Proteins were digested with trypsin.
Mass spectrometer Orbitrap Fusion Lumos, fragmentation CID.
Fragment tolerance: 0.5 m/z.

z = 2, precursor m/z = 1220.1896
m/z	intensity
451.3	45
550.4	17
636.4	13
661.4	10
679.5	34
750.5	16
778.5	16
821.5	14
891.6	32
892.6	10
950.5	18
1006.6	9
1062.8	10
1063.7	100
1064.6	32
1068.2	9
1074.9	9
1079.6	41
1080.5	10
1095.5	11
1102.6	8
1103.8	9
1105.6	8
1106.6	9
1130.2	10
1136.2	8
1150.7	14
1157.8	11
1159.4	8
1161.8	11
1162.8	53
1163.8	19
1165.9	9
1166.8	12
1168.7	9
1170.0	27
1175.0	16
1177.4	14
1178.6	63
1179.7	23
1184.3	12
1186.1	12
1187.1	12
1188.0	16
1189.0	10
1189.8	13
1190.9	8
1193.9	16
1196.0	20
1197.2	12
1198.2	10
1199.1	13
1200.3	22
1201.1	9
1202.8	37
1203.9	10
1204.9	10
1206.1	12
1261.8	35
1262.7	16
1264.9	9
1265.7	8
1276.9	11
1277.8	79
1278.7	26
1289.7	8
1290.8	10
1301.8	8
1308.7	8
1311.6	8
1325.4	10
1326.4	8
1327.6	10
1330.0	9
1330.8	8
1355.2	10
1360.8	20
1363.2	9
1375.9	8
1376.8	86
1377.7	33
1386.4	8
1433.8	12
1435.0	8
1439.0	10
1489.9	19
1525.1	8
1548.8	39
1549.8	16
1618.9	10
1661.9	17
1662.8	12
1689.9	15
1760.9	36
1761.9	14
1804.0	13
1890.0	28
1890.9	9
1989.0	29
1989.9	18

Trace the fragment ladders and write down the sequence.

Precursor at m/z 1220.1896 and 2+, hence neutral mass 2438.365 Da.

Take water plus a proton (19.018) as the start and read the y series from the C-terminus:
y1 451.3: +432.3 = K(+304.21)
y2 550.4: +99.1 = V
y3 679.5: +129.1 = E
y4 778.5: +99.0 = V
y5 891.6: +113.1 = L/I
y6 1006.6: +115.0 = D
y7 1063.7: +57.1 = G
y8 1162.8: +99.1 = V
y9 1261.8: +99.0 = V
y10 1360.8: +99.0 = V
y11 1489.9: +129.1 = E
y12 1618.9: +129.0 = E
y13 1689.9: +71.0 = A
y14 1804.0: +114.1 = N
From the last y ion up to MH+: 635.4 = a stretch of undetermined residues

b series, read from the N-terminus, beginning at a proton (1.007):
b(n) 636.4: +635.4 = a stretch of undetermined residues
b(n) 750.5: +114.1 = N
b(n) 821.5: +71.0 = A
b(n) 950.5: +129.0 = E
b(n) 1079.6: +129.1 = E
b(n) 1178.6: +99.0 = V
b(n) 1277.8: +99.2 = V
b(n) 1376.8: +99.0 = V
b(n) 1433.8: +57.0 = G
b(n) 1548.8: +115.0 = D
b(n) 1661.9: +113.1 = L/I
b(n) 1760.9: +99.0 = V
b(n) 1890.0: +129.1 = E
b(n) 1989.0: +99.0 = V
Gap between the last b ion and the whole peptide (MH+, less water): 432.4 = K(+304.21)

These singly charged ions give only part of the sequence: {635.4}NAEEVVVGDLVEVK[TMTpro]. Each L may be isoleucine.

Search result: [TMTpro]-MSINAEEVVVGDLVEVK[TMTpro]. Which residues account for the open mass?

[TMTpro]-MSI weighs 635.364, for the gap of 635.4.
Total: 2438.359 Da calculated, 2438.365 Da from the precursor.

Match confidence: 99%
Fragment annotation:
mz,ion
451.3,y1
550.4,y2
636.4,b3
661.4,y3-H2O
679.5,y3
750.5,b4
778.5,y4
821.5,b5
891.6,y5
892.6,y5 isotope
950.5,b6
1006.6,y6
1063.7,y7
1064.6,y7 isotope
1079.6,b7
1080.5,b7 isotope
1150.7,a8
1162.8,y8
1163.8,y8 isotope
1178.6,b8
1179.7,b8 isotope
1261.8,y9
1262.7,y9 isotope
1277.8,b9
1278.7,b9 isotope
1360.8,y10
1376.8,b10
1377.7,b10 isotope
1433.8,b11
1489.9,y11
1548.8,b12
1549.8,b12 isotope
1618.9,y12
1661.9,b13
1662.8,b13 isotope
1689.9,y13
1760.9,b14
1761.9,b14 isotope
1804.0,y14
1890.0,b15
1890.9,b15 isotope
1989.0,b16
1989.9,b16 isotope